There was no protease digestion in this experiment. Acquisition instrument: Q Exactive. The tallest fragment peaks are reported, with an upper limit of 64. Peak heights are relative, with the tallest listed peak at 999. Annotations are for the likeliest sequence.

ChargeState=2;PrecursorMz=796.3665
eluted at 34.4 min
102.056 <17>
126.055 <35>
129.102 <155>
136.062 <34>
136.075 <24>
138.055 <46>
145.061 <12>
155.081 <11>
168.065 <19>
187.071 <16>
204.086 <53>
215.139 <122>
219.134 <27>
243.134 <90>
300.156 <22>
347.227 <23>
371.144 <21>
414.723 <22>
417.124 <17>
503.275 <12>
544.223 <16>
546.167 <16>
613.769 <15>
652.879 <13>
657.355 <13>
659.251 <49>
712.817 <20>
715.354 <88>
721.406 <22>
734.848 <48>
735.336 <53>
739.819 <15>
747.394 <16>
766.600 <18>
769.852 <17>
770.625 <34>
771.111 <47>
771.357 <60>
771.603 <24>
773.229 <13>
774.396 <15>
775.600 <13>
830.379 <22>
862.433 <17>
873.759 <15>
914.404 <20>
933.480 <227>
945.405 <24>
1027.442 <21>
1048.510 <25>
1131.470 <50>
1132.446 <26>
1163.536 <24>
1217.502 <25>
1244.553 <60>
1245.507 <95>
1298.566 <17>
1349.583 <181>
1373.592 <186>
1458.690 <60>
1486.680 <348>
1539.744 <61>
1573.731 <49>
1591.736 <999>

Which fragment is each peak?
- 219.134: y2 +LS
- 347.227: y3 +K
- 721.406: y6 +RSM
- 933.480: y8 +PD
- 1048.510: y9 +D
- 1163.536: y10 +D
- 1349.583: y12 +GE
- 739.819: y13^2 +E
- 243.134: b2 +LE
- 300.156: b3 +G
- 544.223: b5 +ED
- 659.251: b6 +D
- 1027.442: b9 +PDR
- 1245.507: b11 +SM
- 1373.592: b12 +K
- 1486.680: b13 +L
- 734.848: b13-18^2
- 735.336: b13-17^2
- 215.139: a2
- 1217.502: a11
- 1458.690: a13
- 187.071: internal EG
- 417.124: internal GEDD
- 503.275: internal RSMK
- 715.354: internal PDRSMK
- 102.056: immonium E

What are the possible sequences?
LEGEDDPDRSMKLS (confidence 0.99)

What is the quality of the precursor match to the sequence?
The calculated value is m/z 796.3671, and the resulting error is -0.7 ppm.

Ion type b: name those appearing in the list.
b2, b3, b5, b6, b9, b11, b12 and b13.

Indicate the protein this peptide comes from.
Chromogranin-A (Chga, P26339), residues 374 to 387.

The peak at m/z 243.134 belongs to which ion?
The peak at m/z 243.134 is assigned to b2, which represents the first 2 residues (LE), charge 1+.